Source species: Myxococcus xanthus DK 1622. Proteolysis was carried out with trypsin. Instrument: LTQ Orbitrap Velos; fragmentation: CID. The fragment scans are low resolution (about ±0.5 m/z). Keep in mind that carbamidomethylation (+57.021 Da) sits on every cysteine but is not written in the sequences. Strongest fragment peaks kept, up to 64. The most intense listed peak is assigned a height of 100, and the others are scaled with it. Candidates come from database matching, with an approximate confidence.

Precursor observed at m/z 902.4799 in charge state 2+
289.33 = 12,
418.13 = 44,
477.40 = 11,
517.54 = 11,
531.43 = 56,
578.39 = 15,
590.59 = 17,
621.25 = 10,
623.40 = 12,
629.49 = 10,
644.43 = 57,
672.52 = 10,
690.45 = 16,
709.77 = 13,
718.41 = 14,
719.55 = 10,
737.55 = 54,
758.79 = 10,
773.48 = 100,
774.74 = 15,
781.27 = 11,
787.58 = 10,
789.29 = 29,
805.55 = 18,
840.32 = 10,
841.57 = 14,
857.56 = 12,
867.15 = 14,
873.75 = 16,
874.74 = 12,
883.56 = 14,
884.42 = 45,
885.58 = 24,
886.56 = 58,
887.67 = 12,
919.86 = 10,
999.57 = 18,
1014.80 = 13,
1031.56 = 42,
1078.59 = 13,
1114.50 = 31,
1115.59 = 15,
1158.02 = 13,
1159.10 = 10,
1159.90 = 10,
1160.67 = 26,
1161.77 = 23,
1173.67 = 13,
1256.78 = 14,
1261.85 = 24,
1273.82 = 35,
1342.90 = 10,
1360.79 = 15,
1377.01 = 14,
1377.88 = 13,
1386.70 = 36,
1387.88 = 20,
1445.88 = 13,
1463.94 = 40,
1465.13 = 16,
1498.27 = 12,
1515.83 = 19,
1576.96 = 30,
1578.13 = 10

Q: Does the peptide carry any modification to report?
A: No modification to report.

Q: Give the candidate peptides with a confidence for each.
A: NILSDFDLIELLENR, probability 99%

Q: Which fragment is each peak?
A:
y6 773.48
y7 886.56
y5 644.43
y4 531.43
y3 418.13
b9 1031.56
y12 1463.94
b12 1386.70
b11 1273.82
y9 1114.50
y13 1576.96
y13²⁺ 789.29
b10 1160.67
y10 1261.85
b10+i 1161.77
b12+i 1387.88
b13 1515.83
b7 805.55
y8 999.57
b6 690.45
y12+i 1465.13
y9+i 1115.59
b11-NH3 1256.78
y11 1377.01
y12-H2O 1445.88
y11+i 1377.88
y7+i 887.67
y2 289.33
b6-H2O 672.52
y13+i 1578.13

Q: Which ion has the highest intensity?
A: Ion y6 is the peak at m/z 773.48: the last 6 residues (ELLENR), charge 1+.